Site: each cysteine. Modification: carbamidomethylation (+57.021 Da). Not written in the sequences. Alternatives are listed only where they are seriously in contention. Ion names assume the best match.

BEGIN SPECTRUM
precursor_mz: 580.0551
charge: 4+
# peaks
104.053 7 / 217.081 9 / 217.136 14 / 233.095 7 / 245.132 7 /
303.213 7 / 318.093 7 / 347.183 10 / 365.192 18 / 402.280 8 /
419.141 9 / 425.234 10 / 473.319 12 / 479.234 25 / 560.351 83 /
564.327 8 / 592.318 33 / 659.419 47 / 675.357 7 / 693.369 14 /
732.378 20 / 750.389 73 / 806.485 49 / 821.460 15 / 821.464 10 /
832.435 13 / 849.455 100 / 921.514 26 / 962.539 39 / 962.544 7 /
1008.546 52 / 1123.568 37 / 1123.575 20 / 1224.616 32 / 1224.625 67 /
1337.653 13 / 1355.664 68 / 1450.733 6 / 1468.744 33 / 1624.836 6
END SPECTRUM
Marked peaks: 104.053 -> M immonium; 217.081 -> int TD; 217.136 -> int LM-CO; 233.095 -> int MT; 245.132 -> int LM; 303.213 -> y2; 318.093 -> int DSD; 347.183 -> b6(2+); 365.192 -> b3; 402.280 -> y3; 419.141 -> int TDSD; 425.234 -> b8(2+); 473.319 -> y4; 479.234 -> b4; 560.351 -> y5; 564.327 -> a5; 592.318 -> b5; 659.419 -> y6; 675.357 -> b6-H2O; 693.369 -> b6; 732.378 -> b7-H2O; 750.389 -> b7; 806.485 -> y7; 821.460 -> a8; 832.435 -> b8-NH3; 849.455 -> b8; 921.514 -> y8; 962.544 -> b9; 1008.546 -> y9; 1123.575 -> y10; 1224.625 -> y11; 1337.653 -> y12-H2O; 1355.664 -> y12; 1450.733 -> y13-H2O; 1468.744 -> y13; 1624.836 -> y15
Sequence: NLHNITGVLMTDSDFVSAVKR
Reliability: firm, 99%
Alternatives: -
Precursor mass error: +0.7 ppm | Explained intensity: 88% | Bonds covered: 17 of 20 | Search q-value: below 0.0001 | From protein: A-kinase anchoring protein 4 (AKAP4, A0A286ZWH7) | Protein's organism: Sus scrofa | Order taken from the database: N1-H3, K20-R21

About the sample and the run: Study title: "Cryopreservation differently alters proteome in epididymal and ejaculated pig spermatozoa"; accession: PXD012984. Taxonomy: Sus scrofa domesticus. The study compares the proteome of fresh and frozen-thawed boar spermatozoa taken from the cauda epididymis and from the ejaculate of the same boars, which differ in how well they survive freezing. Four sperm sources (fresh and frozen-thawed, epididymal and ejaculated) were quantified by SWATH with three technical replicates each. Conditions of this sample: material: spermatozoa. The proteins underwent trypsin digestion. Measurements were performed with TripleTOF 5600 as the instrument.